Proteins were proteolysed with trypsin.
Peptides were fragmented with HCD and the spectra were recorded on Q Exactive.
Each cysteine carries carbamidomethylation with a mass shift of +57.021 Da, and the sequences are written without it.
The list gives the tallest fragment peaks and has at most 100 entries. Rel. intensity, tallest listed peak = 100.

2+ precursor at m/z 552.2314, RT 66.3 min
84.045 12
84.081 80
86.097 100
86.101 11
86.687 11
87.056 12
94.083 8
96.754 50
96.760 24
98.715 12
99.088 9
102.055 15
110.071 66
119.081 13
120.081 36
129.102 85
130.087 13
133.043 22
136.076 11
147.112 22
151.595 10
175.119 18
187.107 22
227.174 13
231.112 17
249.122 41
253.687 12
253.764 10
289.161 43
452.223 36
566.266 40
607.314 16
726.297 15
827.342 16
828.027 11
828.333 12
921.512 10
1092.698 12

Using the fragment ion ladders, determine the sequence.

Neutral mass 1102.448 Da (precursor m/z 552.2314, 2+).

With water plus a proton (19.018) as the starting point, the y ladder from the C-terminus reads:
y1 175.119: +156.101 = R
y(n) 289.161: +114.042 = possibly N, or G + G
y(n) 452.223: +163.062 = Y
y(n) 566.266: +114.043 = N
y(n) 726.297: +160.031 = C(+57.02)
y(n) 827.342: +101.045 = T
Taking the last y ion from MH+ leaves 276.11 = a gap that may be E + F (this step gives no order)

Result: <276.11>TCNY<114.042>R, incomplete where a mass is shown.

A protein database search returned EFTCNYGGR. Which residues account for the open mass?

276.11 Da is EF, whose residues add up to 276.111.
114.042 Da is GG, whose residues add up to 114.043.
The whole peptide comes to 1102.450 Da, against 1102.448 measured.

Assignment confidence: 99%
What each peak is:
ion	m/z
Imm-E-H2O	84.045
Imm-N	87.056
a1	102.055
Imm-F	120.081
Imm-C(cam)	133.043
Imm-Y	136.076
y1	175.119
a2	249.122
y3	289.161
y4	452.223
y5	566.266
y6	726.297
y7	827.342